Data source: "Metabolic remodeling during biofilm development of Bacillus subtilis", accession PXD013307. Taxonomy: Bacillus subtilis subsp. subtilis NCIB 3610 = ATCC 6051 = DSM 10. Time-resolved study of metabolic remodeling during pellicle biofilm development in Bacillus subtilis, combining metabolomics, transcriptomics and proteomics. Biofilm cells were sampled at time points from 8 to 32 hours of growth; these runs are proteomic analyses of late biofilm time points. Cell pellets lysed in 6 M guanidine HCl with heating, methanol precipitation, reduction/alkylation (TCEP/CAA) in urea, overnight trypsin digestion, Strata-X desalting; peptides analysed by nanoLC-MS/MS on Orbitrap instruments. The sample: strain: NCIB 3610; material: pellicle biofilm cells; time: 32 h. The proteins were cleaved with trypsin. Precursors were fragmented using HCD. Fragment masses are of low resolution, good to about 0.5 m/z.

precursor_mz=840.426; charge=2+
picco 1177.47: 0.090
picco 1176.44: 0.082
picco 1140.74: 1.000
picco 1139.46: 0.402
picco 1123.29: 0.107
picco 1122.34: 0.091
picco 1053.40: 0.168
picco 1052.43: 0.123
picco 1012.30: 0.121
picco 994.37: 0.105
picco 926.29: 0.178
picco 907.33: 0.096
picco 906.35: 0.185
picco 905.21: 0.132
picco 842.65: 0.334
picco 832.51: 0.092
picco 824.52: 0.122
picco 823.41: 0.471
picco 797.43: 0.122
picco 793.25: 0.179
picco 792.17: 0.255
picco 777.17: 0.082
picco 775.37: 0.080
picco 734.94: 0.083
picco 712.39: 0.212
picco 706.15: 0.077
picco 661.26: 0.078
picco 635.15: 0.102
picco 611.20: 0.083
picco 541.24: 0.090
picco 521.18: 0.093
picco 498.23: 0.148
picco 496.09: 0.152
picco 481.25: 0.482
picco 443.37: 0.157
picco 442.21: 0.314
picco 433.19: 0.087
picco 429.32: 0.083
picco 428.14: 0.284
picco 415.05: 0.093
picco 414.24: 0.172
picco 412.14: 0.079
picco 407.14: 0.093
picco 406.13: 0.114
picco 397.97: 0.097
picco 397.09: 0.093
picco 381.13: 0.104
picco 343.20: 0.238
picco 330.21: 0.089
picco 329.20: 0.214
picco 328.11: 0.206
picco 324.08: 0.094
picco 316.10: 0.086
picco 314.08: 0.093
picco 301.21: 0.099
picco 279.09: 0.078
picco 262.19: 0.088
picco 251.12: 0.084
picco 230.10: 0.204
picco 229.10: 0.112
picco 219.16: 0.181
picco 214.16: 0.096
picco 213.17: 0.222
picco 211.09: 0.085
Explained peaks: b(2) at 213.17 | y(2) at 262.19 | b(3) at 328.11 | a(4) at 414.24 | b(4) at 442.21 | b(5) at 541.24 | b(6)-17 at 611.20 | y(5) at 661.26 | b(7) at 775.37 | y(6) at 792.17 | y(7) at 905.21 | y(8) at 1052.43 | y(9) at 1139.46
Rank 1: VLDNVSFIMNREDK (0.99)
Elemental formula: C72H118N20O24S
Calculated monoisotopic mass: 1678.8349 Da
Bonds covered: 9 of 13
Observed mass: 1678.837 Da
Stretches of unproven order: V1-L2, N10-E12, D13-K14